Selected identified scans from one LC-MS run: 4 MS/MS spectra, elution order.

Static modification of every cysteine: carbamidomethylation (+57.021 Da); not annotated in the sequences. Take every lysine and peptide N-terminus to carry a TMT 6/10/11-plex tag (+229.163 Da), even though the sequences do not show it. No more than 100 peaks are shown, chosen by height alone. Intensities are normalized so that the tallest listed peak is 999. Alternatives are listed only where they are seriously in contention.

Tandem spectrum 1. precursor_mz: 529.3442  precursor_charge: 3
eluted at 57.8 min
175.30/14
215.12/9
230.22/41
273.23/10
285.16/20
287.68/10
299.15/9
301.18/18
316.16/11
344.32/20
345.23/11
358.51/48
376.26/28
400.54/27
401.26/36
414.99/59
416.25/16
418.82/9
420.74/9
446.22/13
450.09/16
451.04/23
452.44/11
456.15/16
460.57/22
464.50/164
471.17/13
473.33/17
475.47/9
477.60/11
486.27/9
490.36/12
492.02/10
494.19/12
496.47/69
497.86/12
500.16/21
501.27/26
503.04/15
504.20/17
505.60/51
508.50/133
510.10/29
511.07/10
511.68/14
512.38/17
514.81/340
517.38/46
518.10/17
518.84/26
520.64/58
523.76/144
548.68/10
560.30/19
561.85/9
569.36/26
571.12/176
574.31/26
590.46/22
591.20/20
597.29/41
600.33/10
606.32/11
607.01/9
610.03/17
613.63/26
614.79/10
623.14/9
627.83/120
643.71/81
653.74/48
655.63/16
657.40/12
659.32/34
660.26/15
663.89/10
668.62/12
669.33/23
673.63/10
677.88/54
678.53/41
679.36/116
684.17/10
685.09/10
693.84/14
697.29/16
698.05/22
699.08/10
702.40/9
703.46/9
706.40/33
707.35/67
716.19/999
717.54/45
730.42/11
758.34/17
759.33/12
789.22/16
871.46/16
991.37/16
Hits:
1. AGKIVVNLTGR: high, 99%
Explained intensity: 20%; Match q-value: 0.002
Peak annotations: b_7^2+ (571.12), b_5^2+ (464.50), precursor-18^3+ (523.76), b_8^2+ (627.83), y_10^2+ (643.71), b_9^2+ (677.88), y_6 (659.32), b_10^2+ (706.40), y_6 iso1 (660.26)

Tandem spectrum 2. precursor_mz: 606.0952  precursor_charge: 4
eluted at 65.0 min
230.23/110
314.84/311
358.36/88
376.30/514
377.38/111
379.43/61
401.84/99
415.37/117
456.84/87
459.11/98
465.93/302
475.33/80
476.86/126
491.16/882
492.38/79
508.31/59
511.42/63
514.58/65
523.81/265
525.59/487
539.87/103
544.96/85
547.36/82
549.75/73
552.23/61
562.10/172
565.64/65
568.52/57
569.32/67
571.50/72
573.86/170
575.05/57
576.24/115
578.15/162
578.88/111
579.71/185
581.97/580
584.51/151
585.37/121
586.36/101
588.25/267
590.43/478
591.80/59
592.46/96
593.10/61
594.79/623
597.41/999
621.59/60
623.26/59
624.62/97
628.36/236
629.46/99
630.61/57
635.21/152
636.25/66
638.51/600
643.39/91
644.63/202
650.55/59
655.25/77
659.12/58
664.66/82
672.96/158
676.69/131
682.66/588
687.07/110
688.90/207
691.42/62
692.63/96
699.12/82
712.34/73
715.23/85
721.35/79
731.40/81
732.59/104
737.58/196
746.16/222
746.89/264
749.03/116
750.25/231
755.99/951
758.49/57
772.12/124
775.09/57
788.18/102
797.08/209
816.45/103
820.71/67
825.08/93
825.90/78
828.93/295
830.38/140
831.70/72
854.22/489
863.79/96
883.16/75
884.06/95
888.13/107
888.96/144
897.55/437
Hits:
1. GLKYELISETGGSHDK: high, 99%
Explained intensity: 32%; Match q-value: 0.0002
Peak annotations: y_2 (491.16), b_7^2+ (638.51), b_6^2+ (581.97), y_1 (376.30), b_12^2+ (854.22), b_5^2+ (525.59), b_13^2+ (897.55), y_3^2+ (314.84), y_7^2+ (465.93), y_3 (628.36), b_10^2+ (797.08), y_9^2+ (573.86), y_1 iso1 (377.38), y_11^2+ (687.07), y_3 iso1 (629.46), y_4^2+ or y_1-18 (358.36), y_4 (715.23)

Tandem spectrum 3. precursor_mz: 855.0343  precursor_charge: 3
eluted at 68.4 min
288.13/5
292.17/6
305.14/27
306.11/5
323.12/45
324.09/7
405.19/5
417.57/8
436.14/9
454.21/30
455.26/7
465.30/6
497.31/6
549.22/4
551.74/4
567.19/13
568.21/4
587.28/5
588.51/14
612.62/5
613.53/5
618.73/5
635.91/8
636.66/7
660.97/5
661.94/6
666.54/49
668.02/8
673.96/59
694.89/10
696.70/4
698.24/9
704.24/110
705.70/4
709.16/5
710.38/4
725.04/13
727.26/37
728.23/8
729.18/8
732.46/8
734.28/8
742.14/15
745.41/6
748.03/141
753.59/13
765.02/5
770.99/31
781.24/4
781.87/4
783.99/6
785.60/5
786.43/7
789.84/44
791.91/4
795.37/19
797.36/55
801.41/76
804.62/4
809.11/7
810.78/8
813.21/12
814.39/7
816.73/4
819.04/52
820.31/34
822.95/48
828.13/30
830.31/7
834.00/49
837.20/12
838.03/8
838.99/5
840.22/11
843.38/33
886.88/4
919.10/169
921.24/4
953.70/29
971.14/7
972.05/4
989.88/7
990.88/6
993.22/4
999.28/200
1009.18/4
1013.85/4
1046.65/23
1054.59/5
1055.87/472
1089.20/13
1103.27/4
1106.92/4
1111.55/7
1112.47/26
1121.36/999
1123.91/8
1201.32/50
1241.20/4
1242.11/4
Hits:
1. NTAAM(+15.99)VCSLENRDECLMCGS: fairly high, 90%
Explained intensity: 60%; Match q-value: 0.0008
Peak annotations: b_17^2+ (1121.36), b_16^2+ (1055.87), b_15^2+ (999.28), b_14^2+ (919.10), b_18^2+ (1201.32), y_3 (323.12), y_6 (727.26), y_4 (454.21), y_3-18 (305.14), b_16-18^2+ (1046.65), y_6 iso1 (728.23), y_4 iso1 (455.26)

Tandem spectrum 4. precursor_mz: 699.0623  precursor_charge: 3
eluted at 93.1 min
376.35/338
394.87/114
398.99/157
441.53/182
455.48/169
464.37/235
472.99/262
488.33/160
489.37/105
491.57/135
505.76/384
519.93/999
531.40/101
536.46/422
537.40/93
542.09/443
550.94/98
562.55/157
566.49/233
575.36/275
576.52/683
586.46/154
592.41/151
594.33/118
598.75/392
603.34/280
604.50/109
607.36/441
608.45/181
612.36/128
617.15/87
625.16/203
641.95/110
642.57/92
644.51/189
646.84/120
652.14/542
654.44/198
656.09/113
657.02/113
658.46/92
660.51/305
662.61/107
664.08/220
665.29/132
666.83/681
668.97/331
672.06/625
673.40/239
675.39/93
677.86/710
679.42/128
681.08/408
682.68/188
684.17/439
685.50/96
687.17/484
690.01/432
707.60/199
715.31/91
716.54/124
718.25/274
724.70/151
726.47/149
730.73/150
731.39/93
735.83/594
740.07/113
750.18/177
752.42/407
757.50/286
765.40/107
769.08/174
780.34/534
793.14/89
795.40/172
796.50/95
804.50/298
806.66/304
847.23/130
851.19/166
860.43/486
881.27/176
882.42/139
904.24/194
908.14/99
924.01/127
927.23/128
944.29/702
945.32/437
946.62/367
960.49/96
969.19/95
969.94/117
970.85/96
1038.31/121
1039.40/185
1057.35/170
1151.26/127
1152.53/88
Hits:
1. RQQPGIELPETELSLR: high, 98%
Explained intensity: 11%; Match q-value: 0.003
Peak annotations: b_7^2+ (519.93), b_8^2+ (576.52), b_12^2+ (804.50), y_8^2+ (472.99), b_6^2+ (455.48), y_4 (488.33), b_11^2+ (740.07)

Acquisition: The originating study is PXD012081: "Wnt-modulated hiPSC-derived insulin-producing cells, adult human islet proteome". Taxon: Homo sapiens. The digest was prepared with trypsin. Setup: Orbitrap Fusion, CID. Low-resolution MS/MS; allow 0.5 m/z on fragment masses.